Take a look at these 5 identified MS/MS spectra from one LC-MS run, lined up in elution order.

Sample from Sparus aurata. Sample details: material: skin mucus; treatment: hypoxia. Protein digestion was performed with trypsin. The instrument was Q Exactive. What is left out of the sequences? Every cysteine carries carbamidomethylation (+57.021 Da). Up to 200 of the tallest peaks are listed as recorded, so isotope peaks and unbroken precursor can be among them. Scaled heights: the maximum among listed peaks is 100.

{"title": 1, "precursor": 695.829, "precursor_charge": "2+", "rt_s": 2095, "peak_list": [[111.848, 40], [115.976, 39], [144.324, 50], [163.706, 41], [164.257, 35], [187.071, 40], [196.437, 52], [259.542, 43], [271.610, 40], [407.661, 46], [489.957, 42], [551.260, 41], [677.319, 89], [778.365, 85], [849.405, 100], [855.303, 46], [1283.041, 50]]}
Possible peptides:
1. DALNQATSQAESR 90%
Monoisotopic mass: 1389.6484 Da
Intensity explained: 36%
Protein's organism: Sparus aurata
Neutral mass: 1389.643 Da
Order not shown by the fragments: D1-A2, L3-Q5, S8-R13
Fragment assignments: 849.405 y8; 677.319 y6; 778.365 y7; 187.071 b2

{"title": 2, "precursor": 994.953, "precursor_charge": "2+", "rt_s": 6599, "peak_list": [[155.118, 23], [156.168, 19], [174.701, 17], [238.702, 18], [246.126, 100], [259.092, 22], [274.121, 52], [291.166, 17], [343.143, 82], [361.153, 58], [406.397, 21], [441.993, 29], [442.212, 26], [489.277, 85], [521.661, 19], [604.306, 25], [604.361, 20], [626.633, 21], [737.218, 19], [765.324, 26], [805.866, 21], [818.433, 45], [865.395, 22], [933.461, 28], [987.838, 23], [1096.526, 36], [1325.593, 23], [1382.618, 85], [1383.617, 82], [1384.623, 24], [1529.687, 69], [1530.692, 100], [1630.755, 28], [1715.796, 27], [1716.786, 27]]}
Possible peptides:
1. CLSVFGNDYDTLDGTGVR 99%
Monoisotopic mass: 1987.8946 Da
Intensity explained: 73%
Protein's organism: Sparus aurata
Neutral mass: 1987.891 Da
Order not shown by the fragments: C1-L2, N7-D8, T11-L12, G14-R18
Fragment assignments: 246.126 a2; 1530.692 y14 iso1; 489.277 y5; 1382.618 y13; 343.143 b3-H2O; 1383.617 y13 iso1; 1529.687 y14; 361.153 b3; 274.121 b2; 818.433 y8; 1096.526 y10; 933.461 y9; 1715.796 y16; 1716.786 y16 iso1; 442.212 b4-H2O; 604.306 y6; 1384.623 y13 iso2; 1325.593 y12

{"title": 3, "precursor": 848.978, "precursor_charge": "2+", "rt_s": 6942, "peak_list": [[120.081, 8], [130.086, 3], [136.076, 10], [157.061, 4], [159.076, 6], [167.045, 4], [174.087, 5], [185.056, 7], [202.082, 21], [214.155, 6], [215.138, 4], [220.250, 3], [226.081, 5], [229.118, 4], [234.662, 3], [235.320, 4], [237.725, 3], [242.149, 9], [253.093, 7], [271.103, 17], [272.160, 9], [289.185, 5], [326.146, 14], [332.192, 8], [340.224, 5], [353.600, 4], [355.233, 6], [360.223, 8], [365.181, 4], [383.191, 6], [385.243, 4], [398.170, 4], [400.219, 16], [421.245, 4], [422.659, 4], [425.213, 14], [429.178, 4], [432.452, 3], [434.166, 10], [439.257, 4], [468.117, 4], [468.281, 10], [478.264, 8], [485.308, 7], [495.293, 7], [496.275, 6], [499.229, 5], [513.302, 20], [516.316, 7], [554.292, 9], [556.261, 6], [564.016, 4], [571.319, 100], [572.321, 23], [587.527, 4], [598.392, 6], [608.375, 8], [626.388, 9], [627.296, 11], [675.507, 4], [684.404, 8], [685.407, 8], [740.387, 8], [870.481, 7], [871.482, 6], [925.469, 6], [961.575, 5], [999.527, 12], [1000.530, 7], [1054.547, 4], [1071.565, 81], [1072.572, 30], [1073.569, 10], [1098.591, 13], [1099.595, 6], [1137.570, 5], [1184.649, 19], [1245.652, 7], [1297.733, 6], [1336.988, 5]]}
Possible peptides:
1. TGLQLLPLSEEAINAK 90%
Monoisotopic mass: 1695.9407 Da
Intensity explained: 37%
Protein's organism: Sparus aurata
Neutral mass: 1695.941 Da
Order not shown by the fragments: T1-G2, P7-E11, A12-I13, N14-K16
Fragment assignments: 1071.565 y10; 1072.572 y10 iso1; 513.302 b5; 1184.649 y11; 400.219 b4; 627.296 PLSEEA internal; 1073.569 y10 iso2; 272.160 b3; 626.388 b6; 332.192 y3; 608.375 b6-H2O; 485.308 a5; 516.316 y5; 495.293 b5-H2O; 355.233 LQL internal; 598.392 a6; 383.191 b4-NH3; 556.261 PLSEE internal; 159.076 b2; 1297.733 y12; 496.275 b5-NH3; 1054.547 y10-NH3; 130.086 y1-NH3
Likely also present: NSSYFVEWIPNNVK/2 at m/z 848.92, with 202.082 b2; 360.223 y3; 571.319 y5; 684.404 y6; 870.481 y7; 999.527 y8; 1098.591 y9; 1245.652 y10

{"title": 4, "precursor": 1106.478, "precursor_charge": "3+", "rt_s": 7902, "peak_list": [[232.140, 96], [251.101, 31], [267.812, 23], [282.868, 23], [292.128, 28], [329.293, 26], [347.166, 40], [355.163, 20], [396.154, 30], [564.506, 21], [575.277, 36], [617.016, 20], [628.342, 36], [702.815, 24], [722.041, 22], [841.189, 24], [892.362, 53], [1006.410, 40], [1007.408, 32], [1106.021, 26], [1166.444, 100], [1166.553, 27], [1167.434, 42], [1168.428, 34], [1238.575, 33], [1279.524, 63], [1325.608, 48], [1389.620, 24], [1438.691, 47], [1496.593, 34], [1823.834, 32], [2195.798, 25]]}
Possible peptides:
1. YSYQNTVNSHLWESLTDICNSDDLDDGR 90%
Monoisotopic mass: 3316.4215 Da
Intensity explained: 47%
Protein's organism: Sparus aurata
Neutral mass: 3316.412 Da
Order not shown by the fragments: Y1-S2, Y3-D17, S21-D23, L24-D25, G27-R28
Fragment assignments: 1166.444 y10; 232.140 y2; 1279.524 y11; 892.362 y8; 347.166 y3; 1006.410 y9; 575.277 y5; 1007.408 y9 iso1; 251.101 b2; 396.154 b3-H2O; 292.128 YQ internal

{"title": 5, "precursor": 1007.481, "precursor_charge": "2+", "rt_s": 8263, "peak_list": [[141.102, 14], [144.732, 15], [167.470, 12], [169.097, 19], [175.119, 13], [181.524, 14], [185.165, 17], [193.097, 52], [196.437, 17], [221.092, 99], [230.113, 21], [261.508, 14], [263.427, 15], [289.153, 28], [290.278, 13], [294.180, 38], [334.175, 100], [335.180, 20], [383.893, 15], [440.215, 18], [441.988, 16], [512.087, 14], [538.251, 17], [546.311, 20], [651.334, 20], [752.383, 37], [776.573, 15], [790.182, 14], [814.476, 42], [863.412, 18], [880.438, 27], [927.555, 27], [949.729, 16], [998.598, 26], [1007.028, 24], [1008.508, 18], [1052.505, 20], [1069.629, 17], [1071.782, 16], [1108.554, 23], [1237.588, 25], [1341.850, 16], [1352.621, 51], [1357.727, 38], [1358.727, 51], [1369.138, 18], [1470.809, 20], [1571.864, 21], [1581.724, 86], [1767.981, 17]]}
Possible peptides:
1. GYLVTQDELDQTLDEFK 90%
Monoisotopic mass: 2012.9579 Da
Intensity explained: 48%
Protein's organism: Sparus aurata
Neutral mass: 2012.947 Da
Order not shown by the fragments: G1-Y2, T5-Q6, L9-D10, D14-E15, F16-K17
Fragment assignments: 334.175 b3; 221.092 b2; 1581.724 y13; 193.097 a2; 1352.621 y11; 294.180 y2; 752.383 y6; 880.438 y7; 1237.588 y10; 1108.554 y9; 230.113 TQ internal; 651.334 y5; 335.180 b3 iso1; 863.412 y7-NH3; 538.251 y4